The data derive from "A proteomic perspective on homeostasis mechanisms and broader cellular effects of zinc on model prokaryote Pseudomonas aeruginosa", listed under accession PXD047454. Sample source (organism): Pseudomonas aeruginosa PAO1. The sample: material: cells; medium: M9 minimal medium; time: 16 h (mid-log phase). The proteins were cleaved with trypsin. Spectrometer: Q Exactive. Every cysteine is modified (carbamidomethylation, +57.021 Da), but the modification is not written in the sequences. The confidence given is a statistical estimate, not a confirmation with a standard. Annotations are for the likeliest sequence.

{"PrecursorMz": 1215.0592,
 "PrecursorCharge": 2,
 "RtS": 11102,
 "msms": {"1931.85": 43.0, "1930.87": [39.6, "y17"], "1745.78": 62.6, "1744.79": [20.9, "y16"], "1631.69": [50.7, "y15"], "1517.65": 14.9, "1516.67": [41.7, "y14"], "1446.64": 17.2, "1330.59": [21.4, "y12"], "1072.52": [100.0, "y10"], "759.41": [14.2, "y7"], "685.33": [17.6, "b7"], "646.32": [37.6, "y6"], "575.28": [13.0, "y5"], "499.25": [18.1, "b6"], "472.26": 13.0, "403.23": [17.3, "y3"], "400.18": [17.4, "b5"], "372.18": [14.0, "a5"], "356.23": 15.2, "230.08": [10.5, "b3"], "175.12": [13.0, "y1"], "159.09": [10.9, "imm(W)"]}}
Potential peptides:
1. DGGLGVWLDADEEPESIAGDLDR (0.99)
PTMs: none | Theoretical neutral mass: 2428.1030 Da | Precursor error: +0.3 ppm | Cleavages seen: 13 of 22 | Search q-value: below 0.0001 | From protein: DUF934 domain-containing protein (PA1837, Q9I2Q8) | Position in protein: 51-73